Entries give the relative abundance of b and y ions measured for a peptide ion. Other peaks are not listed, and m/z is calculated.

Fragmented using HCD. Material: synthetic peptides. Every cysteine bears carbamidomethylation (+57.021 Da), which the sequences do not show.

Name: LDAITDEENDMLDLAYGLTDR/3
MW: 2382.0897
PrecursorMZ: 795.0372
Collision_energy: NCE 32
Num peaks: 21
175.119 200 y1+
229.118 320 b2+
290.146 30 y2+
300.155 380 b3+
391.194 30 y3+
413.239 70 b4+
504.278 60 y4+
514.287 40 b5+
561.299 410 y5+
629.314 40 b6+
724.362 440 y6+
758.357 30 b7+
795.400 999 y7+
887.399 40 b8+
908.484 100 y8+
1001.442 20 b9+
1023.511 180 y9+
1116.469 170 b10+
1136.595 60 y10+
1247.510 80 b11+
1475.621 50 b13+

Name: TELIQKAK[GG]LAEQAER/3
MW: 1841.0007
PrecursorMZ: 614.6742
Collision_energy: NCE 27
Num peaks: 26
175.119 30 y1+
231.098 519 b2+
304.162 10 y2+
344.182 260 b3+
352.172 10 y6++
375.199 40 y3+
408.714 10 y7++
457.266 30 b4+
503.257 80 y4+
513.801 20 b8++
529.783 30 y8++
565.302 20 y9++
570.343 30 b9++
629.349 200 y10++
632.300 160 y5+
670.383 10 b11++
693.378 330 y11++
703.337 250 y6+
749.920 599 y12++
784.456 20 b7+
806.462 999 y13++
816.421 180 y7+
870.984 60 y14++
1058.559 60 y8+
1129.596 70 y9+
1257.691 30 y10+

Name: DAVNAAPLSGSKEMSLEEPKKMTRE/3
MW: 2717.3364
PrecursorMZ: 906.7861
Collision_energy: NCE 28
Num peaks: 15
187.071 208 b2+
286.140 166 b3+
400.183 83 b4+
445.250 83 y7++
471.220 333 b5+
542.257 208 b6+
792.440 83 y6+
889.492 166 y7+
940.466 42 y16++
983.982 125 y17++
1018.535 83 y8+
1089.051 999 y19++
1124.569 250 y20++
1160.088 125 y21++
1217.109 125 y22++